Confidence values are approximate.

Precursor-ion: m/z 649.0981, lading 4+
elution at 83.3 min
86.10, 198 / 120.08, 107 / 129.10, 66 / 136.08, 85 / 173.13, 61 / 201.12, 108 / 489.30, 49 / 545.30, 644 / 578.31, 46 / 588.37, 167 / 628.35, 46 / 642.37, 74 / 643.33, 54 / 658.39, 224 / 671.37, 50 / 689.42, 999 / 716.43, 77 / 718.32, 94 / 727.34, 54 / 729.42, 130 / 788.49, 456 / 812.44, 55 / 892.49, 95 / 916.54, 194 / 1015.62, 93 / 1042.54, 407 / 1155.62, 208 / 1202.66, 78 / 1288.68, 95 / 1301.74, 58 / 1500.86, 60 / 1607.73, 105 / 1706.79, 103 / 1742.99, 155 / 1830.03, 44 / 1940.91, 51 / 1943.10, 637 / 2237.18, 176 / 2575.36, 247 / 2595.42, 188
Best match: VGTVIDPDMRDELHVTVVATGLGAK
Est. probability: 60%
Could also be: anything else, 40%
Interpreted peaks:
mz,ion
86.10,imm. L/I
129.10,a2
201.12,y2-NH3
716.43,y8
916.54,y10
1015.62,y11
2237.18,y21
Probably co-isolated: LSELAKVEGDIVTVQTLK, charge 3, m/z 648.37; its peaks: y4 489.30, y5 588.37, y6 689.42, y7 788.49, b10 1042.54, b11 1155.62, y11 1202.66, y12 1301.74, y14 1500.86, y16 1742.99, y17 1830.03

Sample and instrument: Organism of origin: Pseudomonas fluorescens. Cultures grown 24 h in BHI broth, pelleted; whole-cell lysates urea-denatured, cysteines alkylated with iodoacetamide, trypsin digested; nanoLC-MS/MS on TripleTOF 6600 with information-dependent acquisition, ProteinPilot search against UniProt P. fluorescens. Sample conditions: material: cells; medium: BHI broth; time: 24 h growth; extract: whole-cell lysate, tryptic digest. The sample was digested using trypsin. The mass spectrometer used for acquisition was TripleTOF 6600.